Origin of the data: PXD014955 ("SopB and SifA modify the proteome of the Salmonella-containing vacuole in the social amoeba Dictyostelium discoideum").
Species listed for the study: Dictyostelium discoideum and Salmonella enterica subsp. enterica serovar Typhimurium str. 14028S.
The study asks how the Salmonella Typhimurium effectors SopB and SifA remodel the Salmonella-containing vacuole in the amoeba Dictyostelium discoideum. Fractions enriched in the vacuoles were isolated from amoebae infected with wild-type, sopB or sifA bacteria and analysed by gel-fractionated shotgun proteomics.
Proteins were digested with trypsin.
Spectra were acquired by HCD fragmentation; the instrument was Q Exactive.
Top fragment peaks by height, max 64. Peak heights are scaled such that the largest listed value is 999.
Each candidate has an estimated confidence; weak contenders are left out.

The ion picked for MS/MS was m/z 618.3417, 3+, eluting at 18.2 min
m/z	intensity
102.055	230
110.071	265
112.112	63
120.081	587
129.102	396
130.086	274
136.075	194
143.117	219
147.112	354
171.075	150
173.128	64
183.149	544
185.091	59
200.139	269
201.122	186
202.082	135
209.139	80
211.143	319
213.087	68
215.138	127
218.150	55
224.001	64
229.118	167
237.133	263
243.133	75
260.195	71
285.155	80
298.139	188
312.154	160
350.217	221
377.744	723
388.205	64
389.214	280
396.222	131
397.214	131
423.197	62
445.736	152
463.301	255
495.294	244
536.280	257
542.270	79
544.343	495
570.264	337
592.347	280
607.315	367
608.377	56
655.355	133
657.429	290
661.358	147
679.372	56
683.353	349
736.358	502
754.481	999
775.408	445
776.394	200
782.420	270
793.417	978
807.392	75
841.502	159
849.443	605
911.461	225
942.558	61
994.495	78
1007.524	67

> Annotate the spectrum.
147.112 (y1 +K), 260.195 (y2 +I), 544.343 (y5 +GQV), 657.429 (y6 +I), 754.481 (y7 +P), 377.744 (y7++), 841.502 (y8 +S), 942.558 (y9 +T), 423.197 (b4), 570.264 (b5 +F), 683.353 (b6 +I), 782.420 (b7 +V), 911.461 (b8 +E), 129.102 (y1-H2O), 130.086 (y1-NH3), 994.495 (b9-H2O), 542.270 (a5), 655.355 (a6), 285.155 (internal GQV), 396.222 (internal PIGQ), 495.294 (internal PIGQV), 608.377 (internal PIGQVI), 102.055 (imm E), 110.071 (imm H), 120.081 (imm F)

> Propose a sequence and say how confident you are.
GDLHFIVETSPIGQVIK
Confidence in the match: confident
Likely also present: HVILESNPLLEAFGNAK (3+), giving 218.150 (y2), 237.133 (b2), 350.217 (b3), 389.214 (y4), 463.301 (b4), 536.280 (y5), 592.347 (b5), 607.315 (y6), 679.372 (b6), 736.358 (y7), 793.417 (b7), 849.443 (y8)